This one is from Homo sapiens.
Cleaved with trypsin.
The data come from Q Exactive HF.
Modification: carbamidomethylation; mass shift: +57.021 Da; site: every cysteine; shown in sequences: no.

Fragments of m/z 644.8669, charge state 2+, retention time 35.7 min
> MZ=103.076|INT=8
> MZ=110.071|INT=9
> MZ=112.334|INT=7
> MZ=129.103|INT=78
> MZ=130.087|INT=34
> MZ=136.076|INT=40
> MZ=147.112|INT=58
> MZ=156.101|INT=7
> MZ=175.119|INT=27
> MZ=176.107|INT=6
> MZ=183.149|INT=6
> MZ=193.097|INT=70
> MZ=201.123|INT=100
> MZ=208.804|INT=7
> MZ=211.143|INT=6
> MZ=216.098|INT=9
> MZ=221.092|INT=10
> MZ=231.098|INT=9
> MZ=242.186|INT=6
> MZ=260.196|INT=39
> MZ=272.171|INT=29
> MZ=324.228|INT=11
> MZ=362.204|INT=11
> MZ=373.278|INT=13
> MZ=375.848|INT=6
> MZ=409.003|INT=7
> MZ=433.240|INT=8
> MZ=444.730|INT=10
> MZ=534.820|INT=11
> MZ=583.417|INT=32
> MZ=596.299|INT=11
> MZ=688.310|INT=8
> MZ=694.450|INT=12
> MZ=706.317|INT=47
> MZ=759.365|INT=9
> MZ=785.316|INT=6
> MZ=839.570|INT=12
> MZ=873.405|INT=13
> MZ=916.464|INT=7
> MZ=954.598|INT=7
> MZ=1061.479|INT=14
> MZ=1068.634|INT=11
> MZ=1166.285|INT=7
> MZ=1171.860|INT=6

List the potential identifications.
{"GYNDKQPILLK": "99%"}

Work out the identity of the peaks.
147.112 y1, 260.196 y2, 373.278 y3, 583.417 y5, 839.570 y7, 954.598 y8, 1068.634 y9, 534.820 y9++, 221.092 b2, 706.317 b6, 916.464 b8, 129.103 y1-H2O, 130.087 y1-NH3, 242.186 y2-H2O, 694.450 y6-NH3, 688.310 b6-H2O, 193.097 a2, 183.149 PI-CO internal, 211.143 PI internal, 324.228 PIL internal, 136.076 imm. Y

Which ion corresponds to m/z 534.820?
Assignment for m/z 534.820: y9++, i.e. the last 9 residues (NDKQPILLK), charge 2+.

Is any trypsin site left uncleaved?
The sequence shows 1: after K5.

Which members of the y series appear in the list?
y1, y2, y3, y5, y7, y8 and y9.